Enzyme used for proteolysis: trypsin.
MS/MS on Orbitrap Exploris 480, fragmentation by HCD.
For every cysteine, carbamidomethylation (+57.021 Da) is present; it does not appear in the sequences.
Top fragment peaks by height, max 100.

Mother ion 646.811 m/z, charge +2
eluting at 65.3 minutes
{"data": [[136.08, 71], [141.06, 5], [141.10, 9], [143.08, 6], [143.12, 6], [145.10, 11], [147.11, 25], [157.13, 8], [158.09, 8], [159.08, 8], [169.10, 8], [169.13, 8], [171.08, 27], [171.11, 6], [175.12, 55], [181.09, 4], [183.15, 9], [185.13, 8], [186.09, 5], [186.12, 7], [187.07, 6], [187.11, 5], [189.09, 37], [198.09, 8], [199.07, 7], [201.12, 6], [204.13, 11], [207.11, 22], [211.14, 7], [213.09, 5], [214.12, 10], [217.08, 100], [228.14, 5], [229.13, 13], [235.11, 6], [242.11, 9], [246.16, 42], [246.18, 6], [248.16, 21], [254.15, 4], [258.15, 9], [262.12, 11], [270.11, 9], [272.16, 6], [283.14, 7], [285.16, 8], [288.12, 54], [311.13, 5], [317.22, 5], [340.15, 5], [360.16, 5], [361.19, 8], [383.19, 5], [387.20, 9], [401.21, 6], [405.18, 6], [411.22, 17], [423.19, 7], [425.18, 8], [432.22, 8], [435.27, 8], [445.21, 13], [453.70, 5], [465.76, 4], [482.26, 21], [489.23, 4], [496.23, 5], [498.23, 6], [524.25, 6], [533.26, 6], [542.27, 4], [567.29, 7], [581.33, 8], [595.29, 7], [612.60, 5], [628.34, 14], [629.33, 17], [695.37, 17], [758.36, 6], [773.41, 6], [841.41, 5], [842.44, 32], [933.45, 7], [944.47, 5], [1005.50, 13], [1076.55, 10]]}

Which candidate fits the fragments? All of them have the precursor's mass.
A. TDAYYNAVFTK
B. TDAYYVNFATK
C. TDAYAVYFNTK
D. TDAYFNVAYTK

Answer: D, TDAYFNVAYTK.

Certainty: confident, 99%
Fragment matches:
imm(Y) 136.08
VA-CO internal 143.12
y1 147.11
DA-CO internal 159.08
VA internal 171.11
NV-CO internal 186.12
DA internal 187.07
a2 189.09
b2-H2O 199.07
AY-CO internal 207.11
NV internal 214.12
b2 217.08
AY internal 235.11
y2 248.16
FN internal 262.12
b3-H2O 270.11
NVA internal 285.16
b3 288.12
FNV internal 361.19
y3 411.22
FNVA internal 432.22
y4 482.26
YFNV internal 524.25
y5 581.33
y6 695.37
y7 842.44
y8 1005.50
y9 1076.55